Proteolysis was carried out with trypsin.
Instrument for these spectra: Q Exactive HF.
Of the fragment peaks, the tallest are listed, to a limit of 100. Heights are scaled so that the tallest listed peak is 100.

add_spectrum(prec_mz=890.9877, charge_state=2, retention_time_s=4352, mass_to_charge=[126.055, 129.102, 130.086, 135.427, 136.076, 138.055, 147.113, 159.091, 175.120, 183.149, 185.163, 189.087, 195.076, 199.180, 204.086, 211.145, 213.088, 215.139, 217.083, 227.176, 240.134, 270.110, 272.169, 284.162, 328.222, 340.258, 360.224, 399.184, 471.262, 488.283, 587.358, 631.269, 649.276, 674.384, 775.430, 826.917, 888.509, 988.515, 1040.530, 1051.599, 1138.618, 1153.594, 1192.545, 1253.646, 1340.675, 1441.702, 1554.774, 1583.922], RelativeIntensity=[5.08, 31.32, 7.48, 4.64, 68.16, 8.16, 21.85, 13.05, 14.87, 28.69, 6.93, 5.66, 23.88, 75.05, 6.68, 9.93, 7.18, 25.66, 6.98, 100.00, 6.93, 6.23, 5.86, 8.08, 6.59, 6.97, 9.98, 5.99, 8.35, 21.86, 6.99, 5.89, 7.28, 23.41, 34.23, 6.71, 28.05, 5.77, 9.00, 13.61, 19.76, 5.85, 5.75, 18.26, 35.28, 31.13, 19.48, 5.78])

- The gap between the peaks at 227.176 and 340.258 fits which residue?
  Gap 113.082: leucine or isoleucine (L/I), residue mass 113.084.

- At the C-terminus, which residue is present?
  It is lysine (K).

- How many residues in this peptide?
  A total of 16 residues.

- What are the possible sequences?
  ILLTSDSYLTSVQNVK, 99%

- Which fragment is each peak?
  129.102 y1-H2O, 130.086 y1-NH3, 136.076 imm(Y), 147.113 y1, 189.087 internal TS, 199.180 a2, 215.139 internal LT, 227.176 b2, 328.222 internal LLT, 340.258 b3, 360.224 y3, 471.262 y4-NH3, 488.283 y4, 587.358 y5, 674.384 y6, 775.430 y7, 888.509 y8, 1051.599 y9, 1138.618 y10, 1253.646 y11, 1340.675 y12, 1441.702 y13, 1554.774 y14

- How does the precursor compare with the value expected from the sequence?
  The calculated m/z equals 890.9882; accordingly, the error equals -0.6 ppm.

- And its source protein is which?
  Uncharacterized protein (DPMN_183178, A0A9D4DGX4), residues 64 to 79.

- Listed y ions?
  y1, y3, y4, y5, y6, y7, y8, y9, y10, y11, y12, y13 and y14.